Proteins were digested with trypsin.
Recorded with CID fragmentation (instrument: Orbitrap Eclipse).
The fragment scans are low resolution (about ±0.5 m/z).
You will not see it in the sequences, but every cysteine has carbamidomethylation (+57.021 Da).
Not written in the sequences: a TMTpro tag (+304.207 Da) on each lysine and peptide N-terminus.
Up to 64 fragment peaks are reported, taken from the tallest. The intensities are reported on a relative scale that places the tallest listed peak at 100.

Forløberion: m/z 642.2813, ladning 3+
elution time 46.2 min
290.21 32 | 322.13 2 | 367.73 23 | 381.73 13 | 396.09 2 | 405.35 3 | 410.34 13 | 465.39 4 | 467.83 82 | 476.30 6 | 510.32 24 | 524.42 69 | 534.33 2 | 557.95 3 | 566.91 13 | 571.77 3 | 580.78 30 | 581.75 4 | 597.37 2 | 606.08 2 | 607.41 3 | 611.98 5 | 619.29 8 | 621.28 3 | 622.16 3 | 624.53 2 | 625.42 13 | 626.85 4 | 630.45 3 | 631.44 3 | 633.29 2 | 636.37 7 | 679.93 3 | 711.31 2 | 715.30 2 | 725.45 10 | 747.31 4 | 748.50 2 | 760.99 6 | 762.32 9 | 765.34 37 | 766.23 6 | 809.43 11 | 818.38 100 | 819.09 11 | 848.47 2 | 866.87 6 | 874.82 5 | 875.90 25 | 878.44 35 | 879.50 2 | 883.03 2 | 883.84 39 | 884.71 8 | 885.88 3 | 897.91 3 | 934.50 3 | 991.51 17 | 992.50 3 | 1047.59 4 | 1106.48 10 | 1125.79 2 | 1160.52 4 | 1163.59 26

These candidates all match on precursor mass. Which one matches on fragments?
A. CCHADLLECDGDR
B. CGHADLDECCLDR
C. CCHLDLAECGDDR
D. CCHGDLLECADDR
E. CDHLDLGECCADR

Option D: CCHGDLLECADDR. Matches among the b and y ions: 9 for A, 5 for B, 12 for C, 25 for D and 7 for E.

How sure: 0.99
Peak identities: 818.38 b11 2+; 467.83 b5 2+; 524.42 b6 2+; 765.34 y6; 878.44 y7; 290.21 y2; 580.78 b7 2+; 1163.59 y10; 875.90 b12 2+; 991.51 y8; 625.42 b2; 381.73 b3 2+; 410.34 b4 2+; 809.43 b11-H2O 2+; 725.45 b9 2+; 1106.48 y9; 762.32 b3; 619.29 y5-NH3; 760.99 b10 2+; 766.23 y6 M+1; 476.30 y4; 747.31 y6-H2O; 1160.52 b7; 465.39 b1; 1047.59 b6; 934.50 b5; 607.41 b2-H2O; 405.35 y3; 992.50 y8 M+1; 879.50 y7 M+1; 597.37 a2; 748.50 y6-H2O M+1